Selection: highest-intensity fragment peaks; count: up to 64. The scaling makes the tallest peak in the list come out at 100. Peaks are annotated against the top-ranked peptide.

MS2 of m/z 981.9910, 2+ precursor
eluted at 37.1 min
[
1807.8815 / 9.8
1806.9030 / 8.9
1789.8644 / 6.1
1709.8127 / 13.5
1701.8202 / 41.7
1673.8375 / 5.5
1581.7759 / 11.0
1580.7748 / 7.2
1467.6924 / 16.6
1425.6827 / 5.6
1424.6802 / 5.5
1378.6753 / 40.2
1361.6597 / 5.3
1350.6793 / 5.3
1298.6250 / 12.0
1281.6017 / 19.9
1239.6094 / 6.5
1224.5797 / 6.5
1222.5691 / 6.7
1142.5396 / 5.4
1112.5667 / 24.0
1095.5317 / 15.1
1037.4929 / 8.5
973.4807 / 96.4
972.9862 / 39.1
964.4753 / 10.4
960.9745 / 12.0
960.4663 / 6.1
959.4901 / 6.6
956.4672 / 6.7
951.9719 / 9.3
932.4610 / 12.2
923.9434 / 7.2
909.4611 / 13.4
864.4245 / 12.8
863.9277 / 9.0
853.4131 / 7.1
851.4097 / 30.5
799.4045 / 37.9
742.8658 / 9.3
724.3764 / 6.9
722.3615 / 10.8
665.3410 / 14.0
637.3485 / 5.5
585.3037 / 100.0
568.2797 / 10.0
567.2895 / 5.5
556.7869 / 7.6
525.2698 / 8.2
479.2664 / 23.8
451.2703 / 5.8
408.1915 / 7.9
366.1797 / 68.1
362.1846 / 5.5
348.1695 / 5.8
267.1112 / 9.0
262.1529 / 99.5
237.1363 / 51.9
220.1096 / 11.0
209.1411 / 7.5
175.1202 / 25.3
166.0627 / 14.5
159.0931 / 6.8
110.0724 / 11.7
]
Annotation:
ion	m/z
y1 +R	175.1202
y2 +S	262.1529
y5 +PPE	585.3037
y9	1112.5667
y9^2	556.7869
y11 +GE	1298.6250
y12^2 +W	742.8658
y13^2 +L	799.4045
y14^2 +E	863.9277
y15^2 +H	932.4610
b2 +VH	237.1363
b3 +E	366.1797
b4 +L	479.2664
b5 +W	665.3410
b6 +G	722.3615
b7 +E	851.4097
b8 +W	1037.4929
b10 +GQ	1222.5691
b11 +R	1378.6753
b14 +PPE	1701.8202
y5-18	567.2895
y5-17	568.2797
y6-17	724.3764
y8-17	909.4611
y9-17	1095.5317
y10-17	1224.5797
y11-17	1281.6017
y12-17	1467.6924
y13-17	1580.7748
y14-17	1709.8127
y15-17^2	923.9434
b3-18	348.1695
b11-17	1361.6597
a2	209.1411
a4	451.2703
a5	637.3485
a11	1350.6793
a14	1673.8375
precursor-18^2	972.9862
precursor-17^2	973.4807
internal HE	267.1112
imm. H	110.0724
imm. W	159.0931
y14^2 13C	864.4245
y13-17 13C	1581.7759
ID: VHELWGEWGQRPPESR (firm)
Formula: C88H127N27O25 | Mass error: +9.1 ppm | Source protein: Perilipin-5 (PLIN5, Q00G26) | Protein positions: 259-274 | Organism: Homo sapiens | Residues whose order the peaks leave open: G9-Q10, P12-E14

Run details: organism=Homo sapiens. Digestion: trypsin. Method used for fragmentation: HCD.